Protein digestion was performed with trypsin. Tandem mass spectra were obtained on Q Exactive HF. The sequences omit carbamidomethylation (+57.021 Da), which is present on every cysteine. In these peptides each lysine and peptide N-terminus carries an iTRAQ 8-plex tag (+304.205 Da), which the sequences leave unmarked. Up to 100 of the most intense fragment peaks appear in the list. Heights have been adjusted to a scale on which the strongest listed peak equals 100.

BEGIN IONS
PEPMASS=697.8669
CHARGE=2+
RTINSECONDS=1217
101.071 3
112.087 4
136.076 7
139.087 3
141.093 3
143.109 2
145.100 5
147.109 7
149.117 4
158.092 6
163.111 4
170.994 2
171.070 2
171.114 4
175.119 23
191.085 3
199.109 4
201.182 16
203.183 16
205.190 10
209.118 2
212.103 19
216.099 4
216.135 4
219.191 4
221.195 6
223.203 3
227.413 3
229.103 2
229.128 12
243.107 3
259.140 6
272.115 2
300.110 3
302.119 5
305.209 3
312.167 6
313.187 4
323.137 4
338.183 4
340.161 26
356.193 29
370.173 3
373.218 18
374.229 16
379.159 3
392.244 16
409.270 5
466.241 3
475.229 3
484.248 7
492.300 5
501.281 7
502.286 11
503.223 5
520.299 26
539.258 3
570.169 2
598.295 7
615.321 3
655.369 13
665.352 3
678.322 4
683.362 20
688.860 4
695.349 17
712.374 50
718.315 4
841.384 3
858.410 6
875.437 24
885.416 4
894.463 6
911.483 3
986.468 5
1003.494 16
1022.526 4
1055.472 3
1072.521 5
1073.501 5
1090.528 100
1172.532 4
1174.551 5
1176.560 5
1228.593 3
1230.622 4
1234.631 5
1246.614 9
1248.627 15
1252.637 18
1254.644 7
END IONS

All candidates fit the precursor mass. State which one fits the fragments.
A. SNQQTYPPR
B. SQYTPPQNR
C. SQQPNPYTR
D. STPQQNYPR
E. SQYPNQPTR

Answer: E
Totals of matched b and y ions: 3 for A, 7 for B, 5 for C, 3 for D and 12 for E.

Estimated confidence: very high, 99%
Peak annotations: {"101.07": "imm Q", "112.09": "imm R-NH3", "136.08": "imm Y", "158.09": "y1-NH3", "171.11": "int. PT-CO", "175.12": "y1", "199.11": "int. PT", "212.10": "int. PN", "243.11": "int. NQ", "259.14": "y2-NH3", "340.16": "int. PNQ", "356.19": "y3-NH3", "373.22": "y3", "392.24": "b1", "484.25": "y4-NH3", "492.30": "a2", "501.28": "y4", "502.29": "b2-H2O", "503.22": "int. QYPN", "520.30": "b2", "598.30": "y5-NH3", "615.32": "y5", "655.37": "a3", "665.35": "b3-H2O", "683.36": "b3", "688.86": "precursor-H2O²⁺", "695.35": "y6-NH3", "712.37": "y6", "858.41": "y7-NH3", "875.44": "y7", "894.46": "b5", "986.47": "y8-NH3", "1003.49": "y8", "1022.53": "b6"}